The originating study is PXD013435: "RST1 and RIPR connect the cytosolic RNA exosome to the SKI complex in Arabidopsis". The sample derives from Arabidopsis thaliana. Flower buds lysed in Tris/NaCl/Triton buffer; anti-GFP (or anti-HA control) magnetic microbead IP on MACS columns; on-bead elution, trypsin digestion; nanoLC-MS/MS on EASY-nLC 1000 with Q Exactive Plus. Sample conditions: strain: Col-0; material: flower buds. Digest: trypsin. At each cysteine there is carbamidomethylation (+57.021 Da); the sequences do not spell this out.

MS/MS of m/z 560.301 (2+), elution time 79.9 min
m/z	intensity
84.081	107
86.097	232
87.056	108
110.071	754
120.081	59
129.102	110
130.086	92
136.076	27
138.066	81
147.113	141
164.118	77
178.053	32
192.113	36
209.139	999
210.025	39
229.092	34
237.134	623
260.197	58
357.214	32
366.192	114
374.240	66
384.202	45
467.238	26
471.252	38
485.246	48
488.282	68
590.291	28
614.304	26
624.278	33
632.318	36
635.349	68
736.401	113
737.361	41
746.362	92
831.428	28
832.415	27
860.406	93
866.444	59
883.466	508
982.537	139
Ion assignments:
y1 +K 147.113
y2 +L 260.197
y3 +N 374.240
y4 +N 488.282
y5 +F 635.349
y6 +T 736.401
y7 +F 883.466
y8 +V 982.537
b2 +HV 237.134
b3 +F 384.202
b4 +T 485.246
b5 +F 632.318
b6 +N 746.362
b7 +N 860.406
y1-H2O 129.102
y1-NH3 130.086
y3-NH3 357.214
y4-NH3 471.252
y7-NH3 866.444
b3-H2O 366.192
b4-H2O 467.238
b5-H2O 614.304
a2 209.139
a7 832.415
int. NN 229.092
immonium K-NH3 84.081
immonium L/I 86.097
immonium N 87.056
immonium H 110.071
immonium F 120.081
Assignment: HVFTFNNLK
Reliability: 0.99
Not ruled out: n/a
Modifications: none
Molecular formula: C53H78N14O13
Calculated mass: 1118.5873 Da
Share of listed intensity explained: 92%
Backbone bonds with an ion: 8 of 8
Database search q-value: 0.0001